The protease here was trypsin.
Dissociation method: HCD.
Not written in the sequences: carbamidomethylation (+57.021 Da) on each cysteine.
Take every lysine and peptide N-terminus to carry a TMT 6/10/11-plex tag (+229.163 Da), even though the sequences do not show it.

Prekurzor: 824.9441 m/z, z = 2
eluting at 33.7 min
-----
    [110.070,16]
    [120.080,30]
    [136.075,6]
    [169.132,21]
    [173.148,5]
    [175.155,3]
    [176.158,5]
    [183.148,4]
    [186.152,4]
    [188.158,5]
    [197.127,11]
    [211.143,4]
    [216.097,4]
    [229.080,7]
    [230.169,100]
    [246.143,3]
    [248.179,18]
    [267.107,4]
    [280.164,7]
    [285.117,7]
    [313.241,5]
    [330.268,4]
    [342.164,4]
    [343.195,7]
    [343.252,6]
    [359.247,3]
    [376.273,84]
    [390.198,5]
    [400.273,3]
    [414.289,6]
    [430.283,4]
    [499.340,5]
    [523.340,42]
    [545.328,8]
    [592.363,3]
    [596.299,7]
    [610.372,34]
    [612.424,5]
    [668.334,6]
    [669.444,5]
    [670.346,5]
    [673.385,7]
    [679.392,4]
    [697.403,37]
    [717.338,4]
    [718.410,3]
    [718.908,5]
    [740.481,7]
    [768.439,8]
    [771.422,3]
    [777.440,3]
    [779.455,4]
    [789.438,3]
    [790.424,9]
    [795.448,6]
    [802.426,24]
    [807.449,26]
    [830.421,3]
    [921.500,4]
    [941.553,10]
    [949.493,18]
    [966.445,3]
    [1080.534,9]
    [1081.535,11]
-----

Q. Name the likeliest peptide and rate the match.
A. LAMQEFMILPVGA [0.90]

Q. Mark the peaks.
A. 120.08 is immonium F | 230.17 is cleaved tag | 246.14 is y(3) | 343.20 is y(4) | 343.25 is b(1) | 414.29 is b(2) | 545.33 is b(3) | 673.39 is b(4) | 802.43 is b(5) | 921.50 is a(6) | 949.49 is b(6) | 1080.53 is b(7) | 1081.54 is b(7) M+1

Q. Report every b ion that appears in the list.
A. b1, b2, b3, b4, b5, b6 and b7.

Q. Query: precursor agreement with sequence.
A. Theoretical m/z 824.9538; mass error -11.8 ppm.

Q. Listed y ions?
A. y3 and y4.